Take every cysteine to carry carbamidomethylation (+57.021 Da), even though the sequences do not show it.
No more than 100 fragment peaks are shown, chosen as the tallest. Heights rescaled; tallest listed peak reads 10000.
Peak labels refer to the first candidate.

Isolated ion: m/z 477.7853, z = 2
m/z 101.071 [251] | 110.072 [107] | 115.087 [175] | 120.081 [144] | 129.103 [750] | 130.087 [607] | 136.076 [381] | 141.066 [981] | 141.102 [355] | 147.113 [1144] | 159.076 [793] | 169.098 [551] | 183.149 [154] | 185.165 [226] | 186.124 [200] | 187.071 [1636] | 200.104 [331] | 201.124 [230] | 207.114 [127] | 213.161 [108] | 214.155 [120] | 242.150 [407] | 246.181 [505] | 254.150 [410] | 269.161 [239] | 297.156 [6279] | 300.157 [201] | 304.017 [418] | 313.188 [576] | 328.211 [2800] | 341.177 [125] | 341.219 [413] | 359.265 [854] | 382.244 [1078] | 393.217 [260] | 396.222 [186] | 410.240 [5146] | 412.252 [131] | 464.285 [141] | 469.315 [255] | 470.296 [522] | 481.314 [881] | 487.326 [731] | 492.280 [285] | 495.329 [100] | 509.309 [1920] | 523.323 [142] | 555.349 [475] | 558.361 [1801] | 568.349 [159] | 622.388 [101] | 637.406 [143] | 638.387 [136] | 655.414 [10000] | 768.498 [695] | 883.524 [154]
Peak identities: 147.113 y1+ | 246.181 y2+ | 359.265 y3+ | 487.326 y4+ | 558.361 y5+ | 655.414 y6+ | 328.211 y6++ | 768.498 y7+ | 883.524 y8+ | 187.071 b2+ | 300.157 b3+ | 129.103 y1-H2O+ | 130.087 y1-NH3+ | 469.315 y4-H2O+ | 470.296 y4-NH3+ | 638.387 y6-NH3+ | 159.076 a2+ | 141.102 internal PA-CO | 169.098 internal PA | 185.165 internal LV-CO | 200.104 internal AQ | 213.161 internal LV | 214.155 internal QL-CO | 242.150 internal QL | 297.156 internal PAQ | 313.188 internal AQL | 341.219 internal QLV | 410.240 internal IPAQ | 509.309 internal PAQLV | 101.071 Q immonium
Best hit: ADIPAQLVK [99%]
PTMs: none; Monoisotopic mass: 953.5546 Da; Explained intensity: 84%; Cleavages seen: 8 of 8; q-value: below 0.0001; Protein match: Elongation factor Ts (tsf, A0AAI8QG51); Residues: 2-10; Order not fixed by the main ion series: none

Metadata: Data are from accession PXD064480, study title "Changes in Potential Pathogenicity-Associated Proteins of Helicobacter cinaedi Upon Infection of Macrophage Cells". The sample under study is from Helicobacter cinaedi CCUG 18818 = ATCC BAA-847. The sample: strain: ATCC BAA-847. The sample was digested using trypsin. For these measurements the instrument was Q Exactive HF.